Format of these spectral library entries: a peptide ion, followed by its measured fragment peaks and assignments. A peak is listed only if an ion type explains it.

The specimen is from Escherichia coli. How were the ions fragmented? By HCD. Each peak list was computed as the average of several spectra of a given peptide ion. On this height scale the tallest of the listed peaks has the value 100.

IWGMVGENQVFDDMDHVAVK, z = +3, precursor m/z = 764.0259
110.0702	21	H immonium
120.0799	27	F immonium
129.1005	40	y1-H2O+
147.1115	30	y1+
159.0901	41	W immonium
272.1718	70	a2+
300.1660	48	b2+
317.2164	33	y3+
357.1869	46	b3+
553.3452	27	y5+
799.3983	22	y7+
815.3520	21	y14-NH3++
914.4341	19	y8+
1029.4584	53	y9+
1176.5237	100	y10+
1275.5826	53	y11+
1276.6063	30	y11+ M+1
Match probability: 99%

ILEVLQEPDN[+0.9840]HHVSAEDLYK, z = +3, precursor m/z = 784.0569
185.1649	10	internal VL-CO
199.1806	100	a2+
213.0871	8	internal PD
213.1599	9	internal VL
215.1391	12	internal LE-CO
225.1235	8	internal LE-H2O
227.1755	88	b2+
230.1136	9	internal QE-CO
240.0982	6	internal QE-H2O
242.1500	33	internal LQ
243.1336	32	internal LE
258.1088	16	internal QE
310.1765	32	y2+
328.1141	5	internal PDN[+0.9840]
341.2187	9	internal VLQ
356.2184	63	b3+
371.1929	14	internal LQE
423.2601	15	y3+
427.2917	10	a4+
455.2867	23	b4+
465.1736	7	internal PDN[+0.9840]H
531.2668	5	y9++
538.2871	9	y4+
599.7978	14	y10++
738.3670	6	y6+
754.3455	12	y13-H2O++
763.3513	39	y13++
818.8681	19	y14-H2O++
825.3974	26	y7+
883.3922	26	y15-NH3++
924.4682	18	y8+
948.4436	32	y16++
1053.4924	11	y18-H2O++
1061.5262	23	y9+
1198.5837	17	y10+
1313.6187	8	y11+
1525.6969	18	y13+
Match probability: 99%

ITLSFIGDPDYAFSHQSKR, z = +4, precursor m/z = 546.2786
173.1298	9	internal LS-CO
175.1201	43	y1+
187.1456	36	a2+
197.1299	18	b2-H2O+
201.1249	20	internal LS
215.1407	31	b2+
286.1416	10	internal IGD
310.2148	10	b3-H2O+
328.1879	13	y5++
371.7034	10	y6++
376.1539	12	internal PDY
390.2497	13	y3+
397.2462	10	b4-H2O+
445.2384	18	y7++
445.8892	40	y11+++
480.7577	24	y8++
518.3090	23	y4+
544.3176	20	b5-H2O+
562.2880	48	y9++
619.8023	34	y10++
655.3687	20	y5+
659.3216	9	y11-H2O++
668.3298	100	y11++
742.3996	40	y6+
754.3538	27	y13++
889.4704	38	y7+
960.5082	28	y8+
1123.5720	12	y9+
Match probability: 99%

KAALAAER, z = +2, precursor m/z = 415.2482
129.1110	5	R immonium
143.0813	4	internal AA
158.0918	8	y1-NH3+
175.1184	33	y1+
375.1984	8	y3+
406.7357	11	precursor-NH3++
446.2350	31	y4+
559.3193	25	y5+
630.3544	83	y6+
701.3915	100	y7+
Match probability: 99%

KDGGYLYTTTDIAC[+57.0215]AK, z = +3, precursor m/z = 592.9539
129.1026	40	y1-H2O+
130.0864	23	y1-NH3+
136.0760	100	Y immonium
147.1130	27	y1+
201.1237	12	y2-NH3+
218.1503	7	y2+
378.1805	10	y3+
449.2197	14	y4+
521.2364	8	b5+
562.3028	8	y5+
634.3209	15	b6+
677.3308	9	y6+
778.3797	11	y7+
797.3874	7	b7+
Match probability: 99%